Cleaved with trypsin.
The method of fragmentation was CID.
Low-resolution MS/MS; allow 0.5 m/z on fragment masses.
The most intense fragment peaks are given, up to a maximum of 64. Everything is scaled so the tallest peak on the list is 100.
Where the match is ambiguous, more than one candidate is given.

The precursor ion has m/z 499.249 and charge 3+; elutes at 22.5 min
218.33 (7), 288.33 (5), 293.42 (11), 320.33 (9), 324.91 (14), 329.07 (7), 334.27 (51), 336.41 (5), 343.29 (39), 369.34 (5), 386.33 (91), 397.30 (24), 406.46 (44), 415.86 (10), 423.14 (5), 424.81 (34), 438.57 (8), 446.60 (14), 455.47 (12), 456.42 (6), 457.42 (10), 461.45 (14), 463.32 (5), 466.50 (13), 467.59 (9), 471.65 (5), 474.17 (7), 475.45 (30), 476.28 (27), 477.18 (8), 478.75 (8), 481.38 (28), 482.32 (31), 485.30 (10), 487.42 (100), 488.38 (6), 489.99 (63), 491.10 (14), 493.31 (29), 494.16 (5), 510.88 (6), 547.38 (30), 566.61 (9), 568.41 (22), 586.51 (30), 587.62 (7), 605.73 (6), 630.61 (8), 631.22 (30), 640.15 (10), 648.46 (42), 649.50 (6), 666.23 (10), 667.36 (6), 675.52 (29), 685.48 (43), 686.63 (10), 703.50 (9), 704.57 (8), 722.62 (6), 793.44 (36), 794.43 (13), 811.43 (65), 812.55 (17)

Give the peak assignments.
218.33  y(2)
476.28  y(4)
547.38  y(5)
648.46  y(6)
324.91  y(6)²⁺
811.43  y(7)
406.46  y(7)²⁺
485.30  b(5)
586.51  b(6)
685.48  b(7)
343.29  b(7)²⁺
424.81  b(8)²⁺
475.45  b(9)²⁺
510.88  b(10)²⁺
640.15  b(12)²⁺
675.52  b(13)²⁺
568.41  b(6)-H2O
334.27  b(7)-H2O²⁺
415.86  b(8)-H2O²⁺
466.50  b(9)-H2O²⁺
566.61  b(11)-H2O²⁺
397.30  b(4)-NH3 or y(7)-H2O²⁺
493.31  precursor-H2O³⁺
477.18  y(4) iso1
587.62  b(6) iso1
649.50  y(6) iso1
686.63  b(7) iso1
812.55  y(7) iso1

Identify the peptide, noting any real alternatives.
1) RAEGATVYTAEEAK: 99%

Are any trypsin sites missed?
Missed after R1; count 1.

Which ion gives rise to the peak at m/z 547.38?
The signal at m/z 547.38 corresponds to y(5), namely the last 5 residues (AEEAK), charge 1+.

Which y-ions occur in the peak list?
y2, y4, y5, y6 and y7.

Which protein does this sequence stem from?
Carbamoyl phosphate synthase large chain (carB, A0A1M6BF67, Butyrivibrio fibrisolvens), residues 688 to 701.